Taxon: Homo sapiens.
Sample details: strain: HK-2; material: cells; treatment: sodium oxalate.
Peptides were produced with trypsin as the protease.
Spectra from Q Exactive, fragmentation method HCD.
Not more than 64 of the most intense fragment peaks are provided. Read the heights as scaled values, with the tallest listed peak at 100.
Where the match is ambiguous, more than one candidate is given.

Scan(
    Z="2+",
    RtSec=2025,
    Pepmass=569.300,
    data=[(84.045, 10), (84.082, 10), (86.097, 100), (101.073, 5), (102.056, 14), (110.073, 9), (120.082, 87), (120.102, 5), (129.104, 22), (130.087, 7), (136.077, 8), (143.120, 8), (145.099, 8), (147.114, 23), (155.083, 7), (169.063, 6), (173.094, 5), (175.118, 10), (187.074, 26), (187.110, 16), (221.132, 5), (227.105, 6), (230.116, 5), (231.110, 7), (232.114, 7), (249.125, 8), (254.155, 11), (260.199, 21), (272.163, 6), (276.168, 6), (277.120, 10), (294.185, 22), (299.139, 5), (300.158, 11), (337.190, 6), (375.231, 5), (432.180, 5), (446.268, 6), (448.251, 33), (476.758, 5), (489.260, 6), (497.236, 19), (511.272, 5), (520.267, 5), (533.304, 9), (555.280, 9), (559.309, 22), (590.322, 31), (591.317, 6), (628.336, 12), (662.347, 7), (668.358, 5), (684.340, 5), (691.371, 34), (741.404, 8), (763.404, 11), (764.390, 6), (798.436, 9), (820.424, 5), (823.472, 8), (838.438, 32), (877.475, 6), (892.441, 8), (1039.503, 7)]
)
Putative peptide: EGIFTGSADIK, probability 99%
PTMs: none; Formula: C50H80N12O18; Calculated monoisotopic mass: 1136.5714 Da; Share of listed intensity explained: 57%; Bonds covered: 9 of 10; Precursor neutral mass: 1136.585 Da
Assigned peaks: 147.114 (y1) | 260.199 (y2) | 375.231 (y3) | 446.268 (y4) | 533.304 (y5) | 590.322 (y6) | 691.371 (y7) | 838.438 (y8) | 187.074 (b2) | 300.158 (b3) | 129.104 (y1-H2O) | 130.087 (y1-NH3) | 337.190 (y7-H2O++) | 820.424 (y8-H2O) | 169.063 (b2-H2O) | 102.056 (a1) | 272.163 (a3) | 221.132 (internal FT-CO) | 249.125 (internal FT) | 84.045 (imm. E-H2O) | 84.082 (imm. K-NH3) | 86.097 (imm. L/I) | 120.082 (imm. F)